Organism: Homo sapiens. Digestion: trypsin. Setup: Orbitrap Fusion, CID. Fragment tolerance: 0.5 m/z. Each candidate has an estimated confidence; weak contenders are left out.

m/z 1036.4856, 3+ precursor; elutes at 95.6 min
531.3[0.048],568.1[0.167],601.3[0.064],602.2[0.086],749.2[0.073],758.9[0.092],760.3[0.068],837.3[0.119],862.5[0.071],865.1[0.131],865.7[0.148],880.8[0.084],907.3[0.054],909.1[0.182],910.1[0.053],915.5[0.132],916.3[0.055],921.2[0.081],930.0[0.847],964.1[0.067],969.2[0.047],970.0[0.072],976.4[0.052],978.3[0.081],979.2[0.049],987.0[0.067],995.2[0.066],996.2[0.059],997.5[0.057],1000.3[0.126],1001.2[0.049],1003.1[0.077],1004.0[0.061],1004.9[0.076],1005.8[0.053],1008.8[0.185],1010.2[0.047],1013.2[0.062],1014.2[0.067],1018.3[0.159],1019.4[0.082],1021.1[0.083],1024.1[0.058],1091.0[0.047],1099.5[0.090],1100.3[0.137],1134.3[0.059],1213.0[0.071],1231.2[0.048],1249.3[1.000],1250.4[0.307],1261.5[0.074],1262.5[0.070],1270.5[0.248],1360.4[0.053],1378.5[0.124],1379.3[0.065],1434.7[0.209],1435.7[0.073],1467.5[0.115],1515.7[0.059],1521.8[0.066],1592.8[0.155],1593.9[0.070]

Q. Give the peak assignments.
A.
568.1 y4
909.1 y7 +PED
1249.3 y10 +PEN
1378.5 y11 +E
1515.7 y12 +H
837.3 y14++ +SA
531.3 b3 +[TMT6plex]-STL
602.2 b4 +A
760.3 b6 +GT
907.3 b7 +F
1434.7 b13
1521.8 b14 +S
1592.8 b15 +A
865.7 b16++ +H
930.0 b17++ +E
1100.3 b20++ +PEN
1213.0 b22++ +PE
1270.5 b23++ +D
1467.5 b26++ +TYE
1360.4 y11-H2O
978.3 b18++ or y17-H2O++
910.1 y7 isotope
1250.4 y10 isotope
1379.3 y11 isotope
1435.7 b13 isotope
1593.9 b15 isotope

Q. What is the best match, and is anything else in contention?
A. [TMT6plex]-STLAGTFGGLQGDSAHEPENPEDTYER, probability 0.99

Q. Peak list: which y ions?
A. y4, y7, y10, y11, y12 and y14.

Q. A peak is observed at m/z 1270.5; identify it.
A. m/z 1270.5 is b23++: the first 23 residues (STLAGTFGGLQGDSAHEPENPED), charge 2+.

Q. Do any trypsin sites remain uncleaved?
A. There are none.